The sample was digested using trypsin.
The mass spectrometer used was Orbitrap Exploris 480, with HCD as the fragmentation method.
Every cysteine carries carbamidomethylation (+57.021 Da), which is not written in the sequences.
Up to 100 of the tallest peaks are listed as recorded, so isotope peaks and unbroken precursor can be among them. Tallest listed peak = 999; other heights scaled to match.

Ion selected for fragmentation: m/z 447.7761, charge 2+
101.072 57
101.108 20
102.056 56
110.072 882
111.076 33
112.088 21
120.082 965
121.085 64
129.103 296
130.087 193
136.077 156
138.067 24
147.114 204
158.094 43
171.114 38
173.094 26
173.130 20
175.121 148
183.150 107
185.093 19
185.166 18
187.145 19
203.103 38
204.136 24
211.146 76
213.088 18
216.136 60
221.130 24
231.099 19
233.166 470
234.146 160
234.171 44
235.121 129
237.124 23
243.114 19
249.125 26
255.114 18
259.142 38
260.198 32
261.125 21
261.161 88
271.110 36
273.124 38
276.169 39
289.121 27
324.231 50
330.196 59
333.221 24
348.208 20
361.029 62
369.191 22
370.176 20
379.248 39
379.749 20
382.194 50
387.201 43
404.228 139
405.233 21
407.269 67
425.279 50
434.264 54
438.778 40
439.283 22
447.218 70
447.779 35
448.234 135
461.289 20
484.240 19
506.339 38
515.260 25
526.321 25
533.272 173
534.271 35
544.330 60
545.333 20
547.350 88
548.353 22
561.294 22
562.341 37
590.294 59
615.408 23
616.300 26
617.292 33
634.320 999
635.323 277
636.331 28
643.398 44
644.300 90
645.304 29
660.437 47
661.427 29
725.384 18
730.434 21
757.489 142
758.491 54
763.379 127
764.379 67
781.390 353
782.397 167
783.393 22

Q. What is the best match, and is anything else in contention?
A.
1. HPILTVSK	confident, 99%

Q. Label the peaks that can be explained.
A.
* 147.114 = y1
* 234.146 = y2
* 333.221 = y3
* 434.264 = y4
* 547.350 = y5
* 660.437 = y6
* 757.489 = y7
* 379.248 = y7++
* 235.121 = b2
* 348.208 = b3
* 461.289 = b4
* 562.341 = b5
* 129.103 = y1-H2O
* 130.087 = y1-NH3
* 216.136 = y2-H2O
* 330.196 = b3-H2O
* 544.330 = b5-H2O
* 643.398 = b6-H2O
* 730.434 = b7-H2O
* 438.778 = p-H2O++
* 447.779 = p++
* 324.231 = int(PIL)
* 425.279 = int(PILT)
* 101.108 = K immonium
* 110.072 = H immonium
* 111.076 = H immonium isotope
* 379.749 = y7++ isotope
* 439.283 = p-H2O++ isotope
* 545.333 = b5-H2O isotope
* 548.353 = y5 isotope
* 758.491 = y7 isotope

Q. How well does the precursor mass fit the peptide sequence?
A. We calculate m/z 447.7740, so the error is +4.7 ppm.

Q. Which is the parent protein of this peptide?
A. AAA+ ATPase domain-containing protein (A0A8R2QVU5), residues 296 to 303.

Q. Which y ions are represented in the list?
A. y1, y2, y3, y4, y5, y6 and y7.